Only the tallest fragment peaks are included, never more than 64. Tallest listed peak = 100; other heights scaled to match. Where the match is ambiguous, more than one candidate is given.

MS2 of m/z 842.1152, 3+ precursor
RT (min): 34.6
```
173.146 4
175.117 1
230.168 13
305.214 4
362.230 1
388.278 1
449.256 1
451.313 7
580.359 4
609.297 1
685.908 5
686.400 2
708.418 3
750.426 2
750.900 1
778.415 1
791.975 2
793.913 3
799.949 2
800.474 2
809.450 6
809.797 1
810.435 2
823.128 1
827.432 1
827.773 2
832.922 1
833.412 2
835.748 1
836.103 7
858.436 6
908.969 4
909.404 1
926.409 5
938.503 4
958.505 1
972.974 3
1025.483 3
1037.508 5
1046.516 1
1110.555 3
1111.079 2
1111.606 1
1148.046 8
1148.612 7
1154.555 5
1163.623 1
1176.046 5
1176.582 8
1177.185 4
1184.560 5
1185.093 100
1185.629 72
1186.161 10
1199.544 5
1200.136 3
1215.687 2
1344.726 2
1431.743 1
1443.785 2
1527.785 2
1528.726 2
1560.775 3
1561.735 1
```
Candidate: (+304.21)-GSC(+57.02)STEVEK(+304.21)ETQEK(+304.21)
Certainty: 99%
Formula: C87[13C]21H181N21[15N]6O38S
Calculated monoisotopic mass: 2523.3308 Da
Precursor error: -2.8 ppm
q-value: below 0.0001
Protein match: V-type proton ATPase subunit G 1 (ATP6V1G1, O75348)
Organism: Homo sapiens
Observed mass: 2523.324 Da
Residues whose order the peaks leave open: S4-E6
Peak identities:
p-18(3+): 836.103
y1: 451.313
y4: 809.450
b10(2+): 858.436
b13(2+): 1037.508
b6: 926.409
y6(2+): 685.908
y5: 938.503
b11(2+): 908.969
intact tag: 305.214
y2: 580.359
b12(2+): 972.974
b7: 1025.483
y3: 708.418
b9(2+): 793.913
y8(2+): 799.949
y7(2+): 750.426
b1: 362.230
b2: 449.256
y11(2+): 958.505
b3: 609.297

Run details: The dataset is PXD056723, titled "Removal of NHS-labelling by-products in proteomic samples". Species listed for the study: Homo sapiens and Bos taurus. Experimental condition: strain: Expi293; material: cell line tryptic peptides; treatment: Tris quench. The protein sample was treated with trypsin for digestion. MS2 spectra: HCD, acquired on Orbitrap Ascend.